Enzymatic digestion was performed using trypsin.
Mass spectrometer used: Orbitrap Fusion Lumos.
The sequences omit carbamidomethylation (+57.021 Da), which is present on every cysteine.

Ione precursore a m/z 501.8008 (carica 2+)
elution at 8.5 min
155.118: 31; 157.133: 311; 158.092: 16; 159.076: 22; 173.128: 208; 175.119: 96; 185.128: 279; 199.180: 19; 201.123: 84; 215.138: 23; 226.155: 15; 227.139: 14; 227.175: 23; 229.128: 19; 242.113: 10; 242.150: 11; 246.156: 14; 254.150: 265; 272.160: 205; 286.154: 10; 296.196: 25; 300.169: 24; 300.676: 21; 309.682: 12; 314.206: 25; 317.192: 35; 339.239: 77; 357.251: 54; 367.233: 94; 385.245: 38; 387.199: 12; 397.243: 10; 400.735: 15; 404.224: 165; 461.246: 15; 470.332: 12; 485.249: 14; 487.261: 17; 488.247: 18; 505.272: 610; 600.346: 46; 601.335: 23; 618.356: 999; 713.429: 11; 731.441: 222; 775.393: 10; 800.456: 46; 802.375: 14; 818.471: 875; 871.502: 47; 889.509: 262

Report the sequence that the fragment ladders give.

The precursor at m/z 501.8008, charge 2+, has a neutral mass of 1001.587 Da.

Start at 19.018 (water plus a proton) and follow the y series from the C-terminus:
y1 175.119: +156.101 = R
y2 246.156: +71.037 = A
y3 317.192: +71.036 = A
y4 404.224: +87.032 = S
y5 505.272: +101.048 = T
y6 618.356: +113.084 = L/I
y7 731.441: +113.085 = L/I
y8 818.471: +87.030 = S
y9 889.509: +71.038 = A
Gap from the last y ion to MH+: 113.09 = L/I

b ladder from the N-terminus, baseline proton = 1.007:
b2 185.128: +184.121 = a gap consistent with A + L/I
b3 272.160: +87.032 = S
b4 385.245: +113.085 = L/I

The peptide comes out as LASILTSAAR, calculated mass 1001.587 Da. These steps cannot tell L from I.

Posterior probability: 99%
Fragment annotation: 618.356 y6, 818.471 y8, 505.272 y5, 157.133 a2, 185.128 b2, 254.150 b3-H2O, 889.509 y9, 731.441 y7, 173.128 SI-CO internal, 272.160 b3, 404.224 y4, 175.119 y1, 367.233 b4-H2O, 201.123 SI internal, 357.251 a4, 871.502 y9-H2O, 800.456 y8-H2O, 600.346 y6-H2O, 385.245 b4, 317.192 y3, 314.206 SIL internal, 296.196 SIL-H2O internal, 300.169 y3-NH3, 601.335 y6-NH3, 215.138 LT internal, 227.175 IL internal, 159.076 AS internal, 300.676 y6-H2O²⁺, 199.180 IL-CO internal, 229.128 y2-NH3, 488.247 y5-NH3, 487.261 y5-H2O, 158.092 y1-NH3, 400.735 y8-H2O²⁺, 246.156 y2, 387.199 y4-NH3, 309.682 y6²⁺, 713.429 y7-H2O